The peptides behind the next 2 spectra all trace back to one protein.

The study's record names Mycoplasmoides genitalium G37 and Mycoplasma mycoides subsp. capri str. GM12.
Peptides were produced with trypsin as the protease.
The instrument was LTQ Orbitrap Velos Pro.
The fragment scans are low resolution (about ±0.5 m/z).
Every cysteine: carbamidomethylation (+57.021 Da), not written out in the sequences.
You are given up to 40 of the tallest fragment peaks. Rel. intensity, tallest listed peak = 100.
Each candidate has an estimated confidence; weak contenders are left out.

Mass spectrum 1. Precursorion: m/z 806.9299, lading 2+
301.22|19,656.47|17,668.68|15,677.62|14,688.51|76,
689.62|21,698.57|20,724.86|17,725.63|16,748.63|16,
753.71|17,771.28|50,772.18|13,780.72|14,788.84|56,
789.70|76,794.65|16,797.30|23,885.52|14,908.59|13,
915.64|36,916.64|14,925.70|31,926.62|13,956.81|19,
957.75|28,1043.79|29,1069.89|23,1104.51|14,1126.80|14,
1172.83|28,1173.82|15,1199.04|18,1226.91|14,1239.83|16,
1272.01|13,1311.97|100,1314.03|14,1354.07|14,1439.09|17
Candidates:
1. VLEVEQNIGDEIVR, confident, 99%
Fragment ions:
ion	m/z
y6	688.51
y8	915.64
y9	1043.79
y10	1172.83
b6	698.57
b8	925.70
b11	1226.91
y13-18^2	748.63
b7-18	794.65
b8-17	908.59
y6 iso1	689.62
y8 iso1	916.64
b8 iso1	926.62
y10 iso1	1173.82

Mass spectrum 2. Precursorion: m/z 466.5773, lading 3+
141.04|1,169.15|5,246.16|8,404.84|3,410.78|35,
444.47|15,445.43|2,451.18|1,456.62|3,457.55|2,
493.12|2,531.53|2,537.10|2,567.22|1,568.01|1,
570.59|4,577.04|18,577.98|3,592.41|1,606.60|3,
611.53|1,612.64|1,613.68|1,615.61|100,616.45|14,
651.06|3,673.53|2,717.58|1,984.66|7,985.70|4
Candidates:
1. PAPATTFTHLDAR, confident, 99%
Fragment ions:
ion	m/z
y2	246.16
y11^2	615.61
y11^3	410.78
y12^2	651.06
b2	169.15
b11^2	577.04
y11-18^2	606.60

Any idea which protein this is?
ATP synthase subunit beta (atpD, Q6MS94, Mycoplasma mycoides).

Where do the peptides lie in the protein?
VLEVEQNIGDEIVR (52-65), PAPATTFTHLDAR (319-331).

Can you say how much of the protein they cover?
27 of its 475 residues (6%).